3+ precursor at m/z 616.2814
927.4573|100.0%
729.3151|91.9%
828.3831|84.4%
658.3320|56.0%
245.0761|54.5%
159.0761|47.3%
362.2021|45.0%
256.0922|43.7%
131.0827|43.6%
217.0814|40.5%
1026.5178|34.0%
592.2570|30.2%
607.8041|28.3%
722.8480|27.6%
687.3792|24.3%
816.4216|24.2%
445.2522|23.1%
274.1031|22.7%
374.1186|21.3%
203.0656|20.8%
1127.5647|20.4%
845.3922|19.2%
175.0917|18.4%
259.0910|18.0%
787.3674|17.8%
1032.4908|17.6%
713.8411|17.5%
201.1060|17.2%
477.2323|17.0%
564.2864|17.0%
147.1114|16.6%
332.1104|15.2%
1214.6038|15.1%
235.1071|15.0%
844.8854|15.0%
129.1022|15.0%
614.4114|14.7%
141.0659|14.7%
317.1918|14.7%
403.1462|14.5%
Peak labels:
y1 +K 147.1114
y4 +AGS 362.2021
y5 +D 477.2323
y6 +D 592.2570
y7 +H 729.3151
y8 +V 828.3831
y9 +V 927.4573
y10 +V 1026.5178
y11 +T 1127.5647
y11^2+ 564.2864
y12 +S 1214.6038
y12^2+ 607.8041
y13^2+ +T 658.3320
y14^2+ +E 722.8480
y15^2+ +E 787.3674
y16^2+ +D 844.8854
b2 +AS 159.0761
b3 +D 274.1031
b4 +E 403.1462
y1-18 129.1022
y14-18^2+ 713.8411
b2-18 141.0659
b3-18 256.0922
a2 131.0827
internal SD 203.0656
internal DE-28 217.0814
internal DE 245.0761
internal EE 259.0910
internal SDE 332.1104
internal DEE 374.1186
y16^2+ iso1 845.3922
Candidates, best first:
1. ASDEETSTVVVHDDAGSK: 0.99
Calculated monoisotopic mass: 1845.8228 Da | Error: -0.2 ppm | Cleavages seen: 14 of 17 | Residues whose order the peaks leave open: A1-S2, A15-S17

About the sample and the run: Source organism: Musa AAB Group. For digestion, trypsin was used. Mass spectrometer: Q Exactive.